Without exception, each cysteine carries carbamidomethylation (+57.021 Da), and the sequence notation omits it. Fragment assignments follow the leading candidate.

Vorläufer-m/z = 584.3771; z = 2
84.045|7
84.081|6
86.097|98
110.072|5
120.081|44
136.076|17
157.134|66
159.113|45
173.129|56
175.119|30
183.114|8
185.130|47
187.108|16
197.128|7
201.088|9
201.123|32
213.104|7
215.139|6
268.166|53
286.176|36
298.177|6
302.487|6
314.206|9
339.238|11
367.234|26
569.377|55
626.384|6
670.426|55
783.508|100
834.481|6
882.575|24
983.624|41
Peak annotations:
ion	m/z
y1	175.119
y5	569.377
y6	670.426
y7	783.508
y8	882.575
y9	983.624
b2	185.130
b3	286.176
b3-18	268.166
b4-18	367.234
a2	157.134
int. TV-28	173.129
int. TV-18	183.114
int. LT-18	197.128
int. TV	201.123
int. LT	215.139
int. LTV	314.206
imm. L/I	86.097
Top candidate: ALTVLTPALLR, probability 99%
Modifications: none
Chemical formula: C54H98N14O14
Mass error: +0.8 ppm
Explained intensity: 80%
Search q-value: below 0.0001

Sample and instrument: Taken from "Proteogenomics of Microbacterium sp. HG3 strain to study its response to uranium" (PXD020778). The sample material stems from Microbacterium sp. The sample: strain: HG3. Proteolysis was carried out with trypsin. Instrument: Q Exactive HF.